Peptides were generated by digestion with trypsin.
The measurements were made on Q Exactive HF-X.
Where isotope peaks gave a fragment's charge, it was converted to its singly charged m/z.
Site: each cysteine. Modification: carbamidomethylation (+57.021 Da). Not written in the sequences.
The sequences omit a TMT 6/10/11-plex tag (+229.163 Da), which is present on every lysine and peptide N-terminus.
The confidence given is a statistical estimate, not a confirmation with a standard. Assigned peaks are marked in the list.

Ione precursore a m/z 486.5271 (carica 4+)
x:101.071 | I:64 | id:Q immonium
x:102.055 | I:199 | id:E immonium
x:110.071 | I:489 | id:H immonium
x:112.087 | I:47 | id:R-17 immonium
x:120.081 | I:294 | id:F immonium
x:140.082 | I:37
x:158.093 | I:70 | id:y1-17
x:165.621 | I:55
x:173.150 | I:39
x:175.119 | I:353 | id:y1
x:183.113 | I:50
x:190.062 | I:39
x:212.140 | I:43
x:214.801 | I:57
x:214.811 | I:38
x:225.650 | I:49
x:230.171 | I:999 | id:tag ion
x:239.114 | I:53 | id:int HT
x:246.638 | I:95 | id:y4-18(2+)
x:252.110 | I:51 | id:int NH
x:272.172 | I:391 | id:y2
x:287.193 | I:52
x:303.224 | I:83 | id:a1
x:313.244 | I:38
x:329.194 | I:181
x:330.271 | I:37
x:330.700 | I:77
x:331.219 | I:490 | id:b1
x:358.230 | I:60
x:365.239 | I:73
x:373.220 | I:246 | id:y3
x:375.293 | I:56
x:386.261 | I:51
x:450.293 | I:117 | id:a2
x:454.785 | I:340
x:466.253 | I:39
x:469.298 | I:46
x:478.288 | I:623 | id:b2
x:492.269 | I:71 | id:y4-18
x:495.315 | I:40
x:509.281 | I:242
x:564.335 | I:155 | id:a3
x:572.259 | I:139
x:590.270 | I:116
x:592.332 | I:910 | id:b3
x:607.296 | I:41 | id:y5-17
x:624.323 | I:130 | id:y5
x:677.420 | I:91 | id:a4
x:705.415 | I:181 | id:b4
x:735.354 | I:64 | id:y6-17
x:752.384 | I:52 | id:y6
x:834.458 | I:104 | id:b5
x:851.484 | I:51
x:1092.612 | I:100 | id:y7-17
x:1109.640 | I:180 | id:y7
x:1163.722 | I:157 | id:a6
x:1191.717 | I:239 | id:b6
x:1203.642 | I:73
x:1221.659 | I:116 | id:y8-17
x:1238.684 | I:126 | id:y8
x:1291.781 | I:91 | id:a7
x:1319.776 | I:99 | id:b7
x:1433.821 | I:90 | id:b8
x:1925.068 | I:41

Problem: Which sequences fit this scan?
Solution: TFNLEKQNHTPR (prob. 99%)

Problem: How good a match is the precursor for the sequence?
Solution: The m/z should be 486.5270 in theory, so the error is +0.1 ppm.

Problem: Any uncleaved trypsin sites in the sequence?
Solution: Yes, 1: after K6.